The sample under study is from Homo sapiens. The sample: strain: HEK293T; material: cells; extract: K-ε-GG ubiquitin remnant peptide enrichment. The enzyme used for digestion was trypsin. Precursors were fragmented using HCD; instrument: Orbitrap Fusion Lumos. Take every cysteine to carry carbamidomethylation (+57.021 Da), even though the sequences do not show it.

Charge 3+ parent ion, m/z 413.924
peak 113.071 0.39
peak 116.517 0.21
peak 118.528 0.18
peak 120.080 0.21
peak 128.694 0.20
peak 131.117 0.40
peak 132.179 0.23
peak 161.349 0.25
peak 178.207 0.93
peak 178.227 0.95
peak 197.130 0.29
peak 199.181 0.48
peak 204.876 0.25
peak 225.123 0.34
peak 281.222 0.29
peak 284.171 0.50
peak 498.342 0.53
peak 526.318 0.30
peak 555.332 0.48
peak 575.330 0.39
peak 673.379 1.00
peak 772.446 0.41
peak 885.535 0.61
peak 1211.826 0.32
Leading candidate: IQLLVFK[GG]HK
Confidence: 99%
PTMs: a diglycine remnant of ubiquitin on K7
Elemental formula: C59H98N16O13
Monoisotopic mass: 1238.7499 Da
Explained intensity: 38%
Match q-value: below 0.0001
Source protein: Eukaryotic translation initiation factor 3 subunit L (EIF3L, Q9Y262)
Protein positions: 488-496
Order taken from the database: I1-L3, H8-K9
Fragment annotation: y2 +HK (284.171), y3 +K[GG] (526.318), y4 +F (673.379), y5 +V (772.446), y6 +L (885.535), y8-NH3(2+) (555.332), b2-NH3 (225.123), immonium F (120.080)